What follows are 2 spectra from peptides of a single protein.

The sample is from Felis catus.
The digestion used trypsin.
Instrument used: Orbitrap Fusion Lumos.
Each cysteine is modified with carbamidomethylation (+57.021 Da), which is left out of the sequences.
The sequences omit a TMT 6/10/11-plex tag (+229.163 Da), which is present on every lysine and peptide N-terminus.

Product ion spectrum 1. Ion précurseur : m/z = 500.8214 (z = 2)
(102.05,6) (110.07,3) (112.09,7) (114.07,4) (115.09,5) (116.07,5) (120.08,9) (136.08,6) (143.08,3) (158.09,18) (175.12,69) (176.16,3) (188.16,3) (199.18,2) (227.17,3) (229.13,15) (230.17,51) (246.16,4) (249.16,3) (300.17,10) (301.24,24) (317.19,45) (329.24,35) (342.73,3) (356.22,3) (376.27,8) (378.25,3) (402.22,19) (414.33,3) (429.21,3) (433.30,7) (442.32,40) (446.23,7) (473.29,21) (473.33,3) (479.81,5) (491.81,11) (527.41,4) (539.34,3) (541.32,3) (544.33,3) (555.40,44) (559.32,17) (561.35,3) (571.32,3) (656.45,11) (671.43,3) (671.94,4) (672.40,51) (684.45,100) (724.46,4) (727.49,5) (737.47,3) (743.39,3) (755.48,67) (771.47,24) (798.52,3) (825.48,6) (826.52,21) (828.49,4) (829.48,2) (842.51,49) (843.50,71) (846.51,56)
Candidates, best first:
1) VLLEAAR (prob. 99%)
What each peak is:
175.12	y(1) +R
246.16	y(2) +A
317.19	y(3) +A
446.23	y(4) +E
559.32	y(5) +L
672.40	y(6) +L
329.24	b(1) +V
442.32	b(2) +L
555.40	b(3) +L
684.45	b(4) +E
755.48	b(5) +A
826.52	b(6) +A
158.09	y(1)-17
229.13	y(2)-17
300.17	y(3)-17
429.21	y(4)-17
737.47	b(5)-18
301.24	a(1)
414.33	a(2)
527.41	a(3)
656.45	a(4)
727.49	a(5)
798.52	a(6)
491.81	precursor-18(2+)
115.09	internal-AA-28
143.08	internal-AA
199.18	internal-LL-28
227.17	internal-LL
356.22	internal-LLE
102.05	imm. E
112.09	imm. R-17
230.17	cleaved tag

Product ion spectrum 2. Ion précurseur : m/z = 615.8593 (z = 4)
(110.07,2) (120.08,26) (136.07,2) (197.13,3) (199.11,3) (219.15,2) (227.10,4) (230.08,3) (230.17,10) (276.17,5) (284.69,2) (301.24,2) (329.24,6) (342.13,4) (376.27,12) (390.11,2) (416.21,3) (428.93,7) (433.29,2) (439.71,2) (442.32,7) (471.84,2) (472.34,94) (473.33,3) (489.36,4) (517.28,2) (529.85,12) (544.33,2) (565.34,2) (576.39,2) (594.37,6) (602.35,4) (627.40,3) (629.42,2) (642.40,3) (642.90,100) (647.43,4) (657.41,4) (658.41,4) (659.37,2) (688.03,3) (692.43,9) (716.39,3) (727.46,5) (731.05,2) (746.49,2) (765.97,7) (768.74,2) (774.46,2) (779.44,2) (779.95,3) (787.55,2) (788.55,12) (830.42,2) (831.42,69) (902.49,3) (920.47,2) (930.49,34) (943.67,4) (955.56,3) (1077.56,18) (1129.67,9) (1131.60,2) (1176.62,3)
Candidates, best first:
1) VLCGGDVFVPEDPKLK (prob. 99%)
What each peak is:
376.27	y(1) +K
489.36	y(2) +L
943.67	y(4) +PK
472.34	y(4)(2+)
529.85	y(5)(2+) +D
594.37	y(6)(2+) +E
642.90	y(7)(2+) +P
428.93	y(7)(3+)
692.43	y(8)(2+) +V
765.97	y(9)(2+) +F
329.24	b(1) +V
442.32	b(2) +L
602.35	b(3) +C
659.37	b(4) +G
716.39	b(5) +G
831.42	b(6) +D
930.49	b(7) +V
1077.56	b(8) +F
1176.62	b(9) +V
301.24	a(1)
902.49	a(7)
197.13	internal-VP
199.11	internal-PE-28
227.10	internal-PE
230.08	internal-GGD
342.13	internal-PED
390.11	internal-CGGD
120.08	imm. F
230.17	cleaved tag

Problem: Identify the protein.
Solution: Aldehyde dehydrogenase domain-containing protein (ALDH9A1, A0ABI7W1L9).

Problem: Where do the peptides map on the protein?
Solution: VLLEAAR (100-106), VLCGGDVFVPEDPKLK (332-347).

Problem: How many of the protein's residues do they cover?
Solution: Residue count: 23 covered of 519 total (4%).